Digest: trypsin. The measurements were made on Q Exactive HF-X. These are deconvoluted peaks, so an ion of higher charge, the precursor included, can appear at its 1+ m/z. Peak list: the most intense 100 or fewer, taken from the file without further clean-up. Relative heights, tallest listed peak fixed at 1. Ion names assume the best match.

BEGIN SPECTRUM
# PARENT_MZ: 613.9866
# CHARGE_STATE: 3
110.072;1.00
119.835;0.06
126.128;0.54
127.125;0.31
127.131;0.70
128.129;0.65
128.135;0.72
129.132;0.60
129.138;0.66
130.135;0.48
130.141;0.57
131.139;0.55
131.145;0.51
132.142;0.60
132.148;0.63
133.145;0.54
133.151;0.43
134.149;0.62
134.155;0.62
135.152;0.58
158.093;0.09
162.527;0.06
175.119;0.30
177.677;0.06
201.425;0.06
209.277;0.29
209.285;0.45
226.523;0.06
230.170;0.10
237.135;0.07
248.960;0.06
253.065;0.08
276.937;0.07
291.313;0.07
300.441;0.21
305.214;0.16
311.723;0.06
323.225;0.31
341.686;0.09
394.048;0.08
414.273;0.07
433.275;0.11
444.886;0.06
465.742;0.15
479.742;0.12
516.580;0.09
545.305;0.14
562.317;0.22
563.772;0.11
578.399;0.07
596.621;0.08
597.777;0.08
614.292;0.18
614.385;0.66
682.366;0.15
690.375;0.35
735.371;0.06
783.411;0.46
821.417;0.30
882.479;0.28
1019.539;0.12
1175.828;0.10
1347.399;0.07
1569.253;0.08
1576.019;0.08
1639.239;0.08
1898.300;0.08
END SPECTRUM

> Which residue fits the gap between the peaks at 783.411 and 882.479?
The interval measures 99.068 and matches valine (V), residue mass 99.068.

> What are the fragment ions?
175.119: y1 +R; 545.305: y4 +EQI; 682.366: y5 +H; 341.686: y5++; 783.411: y6 +T; 882.479: y7 +V; 1019.539: y8 +H; 433.275: b1 +[TMTpro]-Q; 562.317: b2 +E; 690.375: b3 +Q; 821.417: b4 +M; 479.742: b5++ +H; 158.093: y1-NH3; 237.135: int(HV); 110.072: imm. H; 305.214: intact tag; 126.128: reporter; 127.125: reporter; 127.131: reporter; 128.129: reporter; 128.135: reporter; 129.132: reporter; 129.138: reporter; 130.135: reporter; 130.141: reporter; 131.139: reporter; 131.145: reporter; 132.142: reporter; 132.148: reporter; 133.145: reporter; 133.151: reporter; 134.149: reporter; 134.155: reporter; 135.152: reporter

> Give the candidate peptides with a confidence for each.
[TMTpro]-QEQMHVTHEQIR
Confidence: 0.99
Runners-up: -

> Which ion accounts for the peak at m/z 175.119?
The signal at m/z 175.119 is annotated y1: the last residue (R), charge 1+.

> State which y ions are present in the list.
y1, y4, y5, y6, y7 and y8.

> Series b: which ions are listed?
b1, b2, b3, b4 and b5.